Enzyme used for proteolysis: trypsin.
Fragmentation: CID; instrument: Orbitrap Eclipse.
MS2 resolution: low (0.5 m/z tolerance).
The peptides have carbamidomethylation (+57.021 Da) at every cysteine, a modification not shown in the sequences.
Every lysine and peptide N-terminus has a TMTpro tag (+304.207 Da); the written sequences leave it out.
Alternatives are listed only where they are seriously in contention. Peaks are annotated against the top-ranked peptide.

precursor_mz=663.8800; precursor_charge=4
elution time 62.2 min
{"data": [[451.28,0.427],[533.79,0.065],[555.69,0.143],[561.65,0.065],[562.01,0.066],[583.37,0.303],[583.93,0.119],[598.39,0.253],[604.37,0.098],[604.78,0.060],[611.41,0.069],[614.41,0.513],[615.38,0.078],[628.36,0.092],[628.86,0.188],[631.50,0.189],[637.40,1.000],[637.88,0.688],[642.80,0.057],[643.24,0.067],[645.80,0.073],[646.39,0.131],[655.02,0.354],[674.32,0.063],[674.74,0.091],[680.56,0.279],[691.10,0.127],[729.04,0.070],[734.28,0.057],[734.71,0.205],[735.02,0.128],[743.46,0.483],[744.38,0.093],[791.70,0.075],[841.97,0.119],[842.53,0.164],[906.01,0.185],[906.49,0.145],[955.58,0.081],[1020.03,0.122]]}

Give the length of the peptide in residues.
Its length is 20 residues.

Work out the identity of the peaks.
451.28 = y1, 614.41 = y2, 743.46 = y3, 842.53 = y4, 533.79 = b8^2, 583.37 = b9^2, 691.10 = b11^2, 734.71 = b12^2, 791.70 = b14^2, 841.97 = b15^2, 906.01 = b16^2, 955.58 = b17^2, 1020.03 = b18^2, 615.38 = y2+i

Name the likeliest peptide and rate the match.
- VRPGAPLAVSQSGGTQVEYK 99%